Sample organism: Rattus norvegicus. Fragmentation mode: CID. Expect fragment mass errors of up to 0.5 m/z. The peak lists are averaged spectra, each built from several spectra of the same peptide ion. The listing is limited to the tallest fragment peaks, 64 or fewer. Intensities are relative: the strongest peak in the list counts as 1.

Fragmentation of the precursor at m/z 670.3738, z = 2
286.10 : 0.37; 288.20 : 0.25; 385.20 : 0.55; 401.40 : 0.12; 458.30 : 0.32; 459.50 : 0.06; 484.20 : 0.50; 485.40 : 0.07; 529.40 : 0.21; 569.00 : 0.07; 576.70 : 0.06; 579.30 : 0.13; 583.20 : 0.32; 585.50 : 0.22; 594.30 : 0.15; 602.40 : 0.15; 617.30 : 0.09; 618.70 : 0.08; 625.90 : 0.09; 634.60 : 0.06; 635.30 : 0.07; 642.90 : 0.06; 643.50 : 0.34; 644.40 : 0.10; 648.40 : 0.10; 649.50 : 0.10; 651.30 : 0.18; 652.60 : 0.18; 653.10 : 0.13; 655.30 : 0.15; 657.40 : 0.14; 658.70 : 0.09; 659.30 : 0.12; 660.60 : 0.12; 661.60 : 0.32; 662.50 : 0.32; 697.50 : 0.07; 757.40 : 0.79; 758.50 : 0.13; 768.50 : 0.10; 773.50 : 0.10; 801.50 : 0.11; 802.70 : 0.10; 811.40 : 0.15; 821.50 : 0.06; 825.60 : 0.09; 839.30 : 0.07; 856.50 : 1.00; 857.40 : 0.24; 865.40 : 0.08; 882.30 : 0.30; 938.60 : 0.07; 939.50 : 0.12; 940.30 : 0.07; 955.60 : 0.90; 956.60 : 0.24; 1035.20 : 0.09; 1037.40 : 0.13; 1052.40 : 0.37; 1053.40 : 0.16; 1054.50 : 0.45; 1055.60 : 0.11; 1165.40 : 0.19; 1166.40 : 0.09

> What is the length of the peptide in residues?
The peptide has 12 residues.

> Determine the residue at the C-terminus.
R, that is, arginine.

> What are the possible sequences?
TPEGVVVC[Carbamidomethyl]PILR
Confidence: 0.98
Next best: none

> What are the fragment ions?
[(288.20, "y2"), (385.20, "b4"), (401.40, "y3"), (484.20, "b5"), (485.40, "b5 iso1"), (583.20, "b6"), (661.60, "parent-H2O 2+"), (757.40, "y6"), (758.50, "y6 iso1"), (839.30, "y7-NH3"), (856.50, "y7"), (857.40, "y7 iso1"), (938.60, "y8-NH3"), (939.50, "b9"), (955.60, "y8"), (956.60, "y8 iso1"), (1052.40, "b10"), (1053.40, "b10 iso1"), (1165.40, "b11"), (1166.40, "b11 iso1")]

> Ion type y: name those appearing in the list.
y2, y3, y6, y7 and y8.

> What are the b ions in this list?
b4, b5, b6, b9, b10 and b11.